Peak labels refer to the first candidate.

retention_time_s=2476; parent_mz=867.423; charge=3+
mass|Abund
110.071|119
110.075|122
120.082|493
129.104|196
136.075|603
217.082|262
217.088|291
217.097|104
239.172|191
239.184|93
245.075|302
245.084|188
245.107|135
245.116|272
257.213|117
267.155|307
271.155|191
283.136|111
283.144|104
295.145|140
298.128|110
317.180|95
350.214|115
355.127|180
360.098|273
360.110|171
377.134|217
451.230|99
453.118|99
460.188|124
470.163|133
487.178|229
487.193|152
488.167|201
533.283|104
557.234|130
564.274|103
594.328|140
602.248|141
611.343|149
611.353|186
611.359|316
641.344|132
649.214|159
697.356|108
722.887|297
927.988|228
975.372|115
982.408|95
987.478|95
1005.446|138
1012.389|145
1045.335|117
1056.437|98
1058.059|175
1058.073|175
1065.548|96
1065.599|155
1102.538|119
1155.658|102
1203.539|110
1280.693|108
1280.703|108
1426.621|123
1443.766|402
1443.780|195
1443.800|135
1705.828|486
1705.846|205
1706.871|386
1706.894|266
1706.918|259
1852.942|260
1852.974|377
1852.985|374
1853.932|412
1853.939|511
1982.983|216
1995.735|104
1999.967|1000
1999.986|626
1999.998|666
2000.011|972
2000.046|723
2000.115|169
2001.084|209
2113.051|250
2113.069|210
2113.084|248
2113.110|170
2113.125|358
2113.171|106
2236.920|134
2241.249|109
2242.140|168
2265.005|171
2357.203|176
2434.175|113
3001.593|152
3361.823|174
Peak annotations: y16+ (1999.998); imm F (120.082); y15+ isotope (1853.932); y12+ (1443.766); y14+ isotope (1706.871); b2+ (245.075); b3+ (360.098); y2+ (245.116); a2+ (217.082); y15+ (1852.942); y17+ (2113.084); y16-NH3+ (1982.983); y14+ (1705.846); b4+ (488.167); y5+ (611.353); y5-NH3+ (594.328); b4-H2O+ (470.163)
Suggested sequence: DEDQLFFFDFSQNTRVPRLPE
How sure: 90%
Alternative assignments: none in contention
Mods: none
Molecular formula: C118H170N30O37
Calculated monoisotopic mass: 2599.2343 Da
Share of listed intensity explained: 23%
Bond coverage: 9 of 20
Source protein: HLA class II histocompatibility antigen, DM alpha chain (HLA-DMA, P28067)
Measured neutral mass: 2599.247 Da
Residues whose order the peaks leave open: D1-E2, F8-D9, F10-V16, P17-L19, P20-E21

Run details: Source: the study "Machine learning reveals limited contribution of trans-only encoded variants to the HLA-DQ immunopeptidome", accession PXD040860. This one is from Homo sapiens. HLA-DQ affinity purification with SPVL3 antibody from cell pellets, acid elution, offline C18 RP-HPLC fractionation at pH 2 (2-min fractions), with iRT peptides added; nanoLC C18 gradient, TripleTOF 5600, positive mode IDA with CID. Sample details: run type: fraction series; strain: IHW09004; material: HLA-homozygous B lymphoblastoid cells; medium: RPMI with 15% fetal bovine serum and sodium pyruvate; extract: HLA-DQ-bound peptides (SPVL3 antibody affinity eluate); fraction: RP-HPLC fraction 26. Enzyme field: none; sample not digested. Instrument: TripleTOF 5600.